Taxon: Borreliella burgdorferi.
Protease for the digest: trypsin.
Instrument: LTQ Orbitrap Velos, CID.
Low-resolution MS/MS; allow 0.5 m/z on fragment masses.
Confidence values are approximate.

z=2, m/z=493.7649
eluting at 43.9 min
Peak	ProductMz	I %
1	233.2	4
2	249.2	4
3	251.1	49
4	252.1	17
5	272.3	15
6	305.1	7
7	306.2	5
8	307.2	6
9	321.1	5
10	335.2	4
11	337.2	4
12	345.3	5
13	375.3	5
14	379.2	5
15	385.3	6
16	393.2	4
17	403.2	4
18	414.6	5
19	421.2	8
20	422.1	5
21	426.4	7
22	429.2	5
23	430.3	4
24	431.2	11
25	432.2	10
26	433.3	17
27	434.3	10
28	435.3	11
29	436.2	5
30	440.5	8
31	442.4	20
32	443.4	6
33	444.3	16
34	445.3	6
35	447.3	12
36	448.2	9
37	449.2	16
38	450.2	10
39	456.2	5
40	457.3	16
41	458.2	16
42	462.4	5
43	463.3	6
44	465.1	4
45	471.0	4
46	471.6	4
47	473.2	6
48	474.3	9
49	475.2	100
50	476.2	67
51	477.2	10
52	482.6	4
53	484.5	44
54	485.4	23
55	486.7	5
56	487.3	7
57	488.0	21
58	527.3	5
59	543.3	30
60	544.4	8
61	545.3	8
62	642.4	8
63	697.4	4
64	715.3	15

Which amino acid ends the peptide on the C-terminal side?
Arginine, written R.

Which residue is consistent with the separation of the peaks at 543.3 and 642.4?
The gap amounts to 99.1; the matching residue is valine (V) at residue mass 99.1.

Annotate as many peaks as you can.
272.3,y2
385.3,y3
442.4,y4
543.3,y5
642.4,y6
345.3,b4
444.3,b5
545.3,b6
715.3,b8
527.3,b6-18
697.4,b8-18
484.5,precursor-18^2+
443.4,y4 iso1
445.3,b5 iso1
544.4,y5 iso1

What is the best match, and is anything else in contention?
GTDAVTGLPR
Match confidence: 0.99

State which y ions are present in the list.
y2, y3, y4, y5 and y6.

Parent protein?
Cell shape-determining protein MreB (mreB, O51657), residues 236 to 245.